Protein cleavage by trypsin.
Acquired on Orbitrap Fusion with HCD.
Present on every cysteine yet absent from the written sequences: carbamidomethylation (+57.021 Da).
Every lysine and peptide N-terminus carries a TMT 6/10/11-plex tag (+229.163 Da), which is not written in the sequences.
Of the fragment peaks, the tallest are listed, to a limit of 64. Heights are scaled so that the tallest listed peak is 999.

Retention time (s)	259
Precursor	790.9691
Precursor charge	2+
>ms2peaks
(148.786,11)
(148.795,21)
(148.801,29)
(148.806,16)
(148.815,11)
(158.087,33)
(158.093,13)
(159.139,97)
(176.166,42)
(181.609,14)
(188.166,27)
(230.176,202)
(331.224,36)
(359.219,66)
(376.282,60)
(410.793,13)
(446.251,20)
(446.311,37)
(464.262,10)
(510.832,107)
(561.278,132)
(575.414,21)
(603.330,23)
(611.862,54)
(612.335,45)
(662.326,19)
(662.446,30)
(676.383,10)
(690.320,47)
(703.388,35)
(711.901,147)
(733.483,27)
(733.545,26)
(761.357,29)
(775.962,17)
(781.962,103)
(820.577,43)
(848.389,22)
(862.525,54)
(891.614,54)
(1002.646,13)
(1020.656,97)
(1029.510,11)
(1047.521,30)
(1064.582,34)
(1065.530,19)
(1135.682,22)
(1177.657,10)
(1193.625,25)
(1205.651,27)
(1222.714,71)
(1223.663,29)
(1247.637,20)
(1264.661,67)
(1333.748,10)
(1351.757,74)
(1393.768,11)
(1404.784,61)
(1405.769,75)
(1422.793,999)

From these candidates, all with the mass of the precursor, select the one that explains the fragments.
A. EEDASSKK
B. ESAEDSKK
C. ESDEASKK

It is C, ESDEASKK.

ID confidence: 99%
Peak annotations: [(376.28, "y1"), (733.55, "y2"), (820.58, "y3"), (891.61, "y4"), (446.31, "y4(2+)"), (1020.66, "y5"), (510.83, "y5(2+)"), (1135.68, "y6"), (1222.71, "y7"), (611.86, "y7(2+)"), (359.22, "b1"), (446.25, "b2"), (561.28, "b3"), (690.32, "b4"), (761.36, "b5"), (848.39, "b6"), (1205.65, "b7"), (603.33, "b7(2+)"), (1002.65, "y5-H2O"), (331.22, "a1"), (662.33, "a4"), (1177.66, "a7"), (781.96, "prec-H2O(2+)")]